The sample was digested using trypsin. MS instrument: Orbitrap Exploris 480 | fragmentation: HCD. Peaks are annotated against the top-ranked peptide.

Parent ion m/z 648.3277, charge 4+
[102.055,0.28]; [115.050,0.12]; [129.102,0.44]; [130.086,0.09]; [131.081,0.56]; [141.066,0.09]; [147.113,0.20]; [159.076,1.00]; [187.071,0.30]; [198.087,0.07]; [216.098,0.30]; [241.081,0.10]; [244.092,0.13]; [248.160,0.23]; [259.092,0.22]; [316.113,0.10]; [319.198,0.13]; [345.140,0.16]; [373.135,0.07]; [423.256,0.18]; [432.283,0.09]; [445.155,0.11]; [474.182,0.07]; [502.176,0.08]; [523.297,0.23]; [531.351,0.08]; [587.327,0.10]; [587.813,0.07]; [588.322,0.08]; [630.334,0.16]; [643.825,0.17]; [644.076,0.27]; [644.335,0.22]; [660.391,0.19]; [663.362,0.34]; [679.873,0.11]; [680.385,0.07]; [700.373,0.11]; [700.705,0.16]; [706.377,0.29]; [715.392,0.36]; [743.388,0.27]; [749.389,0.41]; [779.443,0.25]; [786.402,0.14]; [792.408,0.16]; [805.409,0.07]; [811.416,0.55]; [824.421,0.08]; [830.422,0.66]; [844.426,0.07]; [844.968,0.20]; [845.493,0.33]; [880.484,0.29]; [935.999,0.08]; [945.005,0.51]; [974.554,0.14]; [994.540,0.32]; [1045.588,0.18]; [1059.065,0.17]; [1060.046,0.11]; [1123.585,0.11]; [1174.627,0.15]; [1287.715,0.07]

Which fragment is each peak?
147.11 y1 +K, 248.16 y2 +T, 319.20 y3 +A, 432.28 y4 +L, 531.35 y5 +V, 660.39 y6 +E, 423.26 y8 2+ +GK, 974.55 y9 +E, 1045.59 y10 +A, 523.30 y10 2+, 1174.63 y11 +E, 587.81 y11 2+, 1287.72 y12 +L, 679.87 y13 2+ +A, 715.39 y14 2+ +A, 779.44 y15 2+ +K, 844.97 y16 2+ +M, 880.48 y17 2+ +A, 587.33 y17 3+, 945.01 y18 2+ +E, 630.33 y18 3+, 994.54 y19 2+ +V, 663.36 y19 3+, 1059.07 y20 2+ +E, 706.38 y20 3+, 1123.59 y21 2+ +E, 749.39 y21 3+, 792.41 y22 3+ +E, 811.42 y23 3+ +G, 830.42 y24 3+ +G, 159.08 b2 +TG, 216.10 b3 +G, 345.14 b4 +E, 474.18 b5 +E, 129.10 y1-H2O, 130.09 y1-NH3, 936.00 y18-H2O 2+, 141.07 b2-H2O, 198.09 b3-H2O, 131.08 a2, 643.83 parent-H2O 4+, 644.08 parent-NH3 4+, 115.05 internal GG, 187.07 internal GE, 241.08 internal EE-H2O, 244.09 internal GGE, 259.09 internal EE, 316.11 internal GEE, 373.14 internal GGEE, 445.16 internal GEEE, 102.06 immonium E

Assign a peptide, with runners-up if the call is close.
TGGEEEVEAMKAALEAEGKEVLATK (0.99)

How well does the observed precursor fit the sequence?
Calculated m/z 648.3284 implies an error of -1.0 ppm.

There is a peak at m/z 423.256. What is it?
The peak at m/z 423.256 is y8 2+: the last 8 residues (GKEVLATK), charge 2+.

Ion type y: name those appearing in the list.
y1, y2, y3, y4, y5, y6, y8, y9, y10, y11, y12, y13, y14, y15, y16, y17, y18, y19, y20, y21, y22, y23 and y24.